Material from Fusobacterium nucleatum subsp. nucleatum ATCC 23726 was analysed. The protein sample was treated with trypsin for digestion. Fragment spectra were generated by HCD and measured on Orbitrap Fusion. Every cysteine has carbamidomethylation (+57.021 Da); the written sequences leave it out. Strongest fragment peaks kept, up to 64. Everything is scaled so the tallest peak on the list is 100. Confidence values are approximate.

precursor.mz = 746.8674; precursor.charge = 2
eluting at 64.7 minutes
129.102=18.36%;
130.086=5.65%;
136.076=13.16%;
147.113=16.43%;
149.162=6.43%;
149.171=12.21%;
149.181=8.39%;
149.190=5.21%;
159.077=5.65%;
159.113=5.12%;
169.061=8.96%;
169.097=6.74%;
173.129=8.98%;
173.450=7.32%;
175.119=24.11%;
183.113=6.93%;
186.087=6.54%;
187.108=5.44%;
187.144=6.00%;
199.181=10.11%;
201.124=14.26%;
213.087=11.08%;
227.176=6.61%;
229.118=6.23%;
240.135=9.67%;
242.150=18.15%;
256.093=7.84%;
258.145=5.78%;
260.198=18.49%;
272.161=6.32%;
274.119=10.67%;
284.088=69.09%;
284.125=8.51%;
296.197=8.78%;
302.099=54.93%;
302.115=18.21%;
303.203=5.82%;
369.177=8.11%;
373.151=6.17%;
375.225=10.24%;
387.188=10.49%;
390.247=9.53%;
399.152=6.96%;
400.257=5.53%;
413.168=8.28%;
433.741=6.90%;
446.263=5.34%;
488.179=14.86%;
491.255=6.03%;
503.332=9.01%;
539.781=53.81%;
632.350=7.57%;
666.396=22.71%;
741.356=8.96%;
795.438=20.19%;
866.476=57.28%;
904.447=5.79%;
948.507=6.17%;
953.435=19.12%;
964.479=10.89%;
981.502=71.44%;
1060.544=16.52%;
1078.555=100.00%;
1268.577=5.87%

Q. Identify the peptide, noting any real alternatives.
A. EGDLPN[Deamidated]AEYLSKR
Match confidence: very high, 99%

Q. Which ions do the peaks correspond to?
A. y1 at 175.119, y3 at 390.247, y4 at 503.332, y5 at 666.396, y6 at 795.438, y7 at 866.476, y7²⁺ at 433.741, y8 at 981.502, y8²⁺ at 491.255, y9 at 1078.555, y9²⁺ at 539.781, b3 at 302.099, y8-NH3 at 964.479, y9-H2O at 1060.544, b2-H2O at 169.061, b3-H2O at 284.088, a2 at 159.077, internal LS-CO at 173.129, internal LS-H2O at 183.113, internal LS at 201.124, internal PN[Deamidated] at 213.087, internal DL at 229.118, internal PN[Deamidated]A at 284.125, internal PN[Deamidated]AE at 413.168, immonium Y at 136.076

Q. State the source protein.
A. DegT/DnrJ/EryC1/StrS aminotransferase family protein (degT, D5RFH1), residues 364 to 376.

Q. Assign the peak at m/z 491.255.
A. The peak at m/z 491.255 is assigned to y8²⁺, which represents the last 8 residues (NAEYLSKR), charge 2+.

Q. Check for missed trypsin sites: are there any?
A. 1, C-terminal to K12.

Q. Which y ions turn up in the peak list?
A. y1, y3, y4, y5, y6, y7, y8 and y9.